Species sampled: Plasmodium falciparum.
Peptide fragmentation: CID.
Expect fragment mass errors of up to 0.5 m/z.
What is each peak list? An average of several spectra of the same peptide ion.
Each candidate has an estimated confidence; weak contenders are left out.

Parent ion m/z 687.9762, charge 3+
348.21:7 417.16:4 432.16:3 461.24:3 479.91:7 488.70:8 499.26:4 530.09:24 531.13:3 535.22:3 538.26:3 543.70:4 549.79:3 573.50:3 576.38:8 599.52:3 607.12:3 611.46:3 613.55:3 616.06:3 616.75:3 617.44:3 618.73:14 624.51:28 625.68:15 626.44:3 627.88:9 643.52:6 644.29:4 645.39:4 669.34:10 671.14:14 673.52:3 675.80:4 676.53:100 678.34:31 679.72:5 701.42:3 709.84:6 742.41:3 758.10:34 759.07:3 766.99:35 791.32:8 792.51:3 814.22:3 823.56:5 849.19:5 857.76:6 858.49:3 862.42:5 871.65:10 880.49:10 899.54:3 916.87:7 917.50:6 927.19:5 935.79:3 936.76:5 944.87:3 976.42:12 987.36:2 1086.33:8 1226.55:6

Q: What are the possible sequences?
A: [+42.0106]-MENLNNDNVNANTDISNK
Match confidence: confident, 99%
Could also be: none found

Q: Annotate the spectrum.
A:
mz,ion
766.99,y14++
758.10,b6
530.09,b4
976.42,y9
871.65,y16-H2O++
880.49,y16++
791.32,y7
576.38,y5
488.70,y9++
1086.33,b9
348.21,y3
709.84,y13++
862.42,y8
823.56,y15++
417.16,b3
759.07,b6 isotope
944.87,y17++
538.26,y10++
792.51,y7 isotope
461.24,y4
531.13,b4 isotope
987.36,b8

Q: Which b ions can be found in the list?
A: b3, b4, b6, b8 and b9.

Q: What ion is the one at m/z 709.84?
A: The peak at m/z 709.84 is assigned to y13++, which represents the last 13 residues (NDNVNANTDISNK), charge 2+.

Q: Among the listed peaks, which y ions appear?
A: y3, y4, y5, y7, y8, y9, y10, y13, y14, y15, y16 and y17.